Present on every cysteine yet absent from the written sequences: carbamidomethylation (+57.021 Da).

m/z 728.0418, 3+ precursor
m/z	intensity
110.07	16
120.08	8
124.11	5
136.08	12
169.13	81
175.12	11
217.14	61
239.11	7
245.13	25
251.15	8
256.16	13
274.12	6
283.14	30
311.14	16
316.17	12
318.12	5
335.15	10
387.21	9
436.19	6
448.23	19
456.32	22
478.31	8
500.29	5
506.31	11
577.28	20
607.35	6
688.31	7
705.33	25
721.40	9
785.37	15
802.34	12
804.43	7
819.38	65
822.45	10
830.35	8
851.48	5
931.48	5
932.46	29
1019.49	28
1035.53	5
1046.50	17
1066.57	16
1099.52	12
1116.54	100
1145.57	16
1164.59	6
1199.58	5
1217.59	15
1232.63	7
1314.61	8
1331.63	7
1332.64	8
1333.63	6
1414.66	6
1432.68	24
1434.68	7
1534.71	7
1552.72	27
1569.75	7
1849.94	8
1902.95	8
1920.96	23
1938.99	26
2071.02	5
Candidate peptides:
#1 LMAALLHTNTPSINQELCR	99%
Monoisotopic mass: 2181.1034 Da | Backbone bonds with an ion: 17 of 18 | Precursor neutral mass: 2181.104 Da
Explained peaks:
110.07	16	immonium H
120.08	8	unknown
124.11	5	unknown
136.08	12	unknown
169.13	81	unknown
175.12	11	y1
217.14	61	a2
239.11	7	internal-HT
245.13	25	b2
251.15	8	internal-LH
256.16	13	internal-AAL
274.12	6	internal-LC
283.14	30	unknown
311.14	16	unknown
316.17	12	b3
318.12	5	y2-17
335.15	10	y2
387.21	9	b4
436.19	6	unknown
448.23	19	y3
456.32	22	unknown
478.31	8	unknown
500.29	5	b5
506.31	11	unknown
577.28	20	y4
607.35	6	unknown
688.31	7	y5-17
705.33	25	y5
721.40	9	unknown
785.37	15	y13^2
802.34	12	y6-17
804.43	7	unknown
819.38	65	y6
822.45	10	unknown
830.35	8	unknown
851.48	5	b8
931.48	5	unknown
932.46	29	y7
1019.49	28	y8
1035.53	5	unknown
1046.50	17	unknown
1066.57	16	b10
1099.52	12	y9-17
1116.54	100	y9
1145.57	16	unknown
1164.59	6	unknown
1199.58	5	y10-18
1217.59	15	y10
1232.63	7	b12-18
1314.61	8	y11-17
1331.63	7	y11
1332.64	8	unknown
1333.63	6	unknown
1414.66	6	y12-18
1432.68	24	y12
1434.68	7	unknown
1534.71	7	unknown
1552.72	27	y13-17
1569.75	7	unknown
1849.94	8	unknown
1902.95	8	unknown
1920.96	23	y17-17
1938.99	26	unknown
2071.02	5	unknown

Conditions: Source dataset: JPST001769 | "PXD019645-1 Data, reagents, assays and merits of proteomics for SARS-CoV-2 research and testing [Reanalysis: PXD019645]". The protease used was trypsin. Run on Orbitrap Fusion Lumos.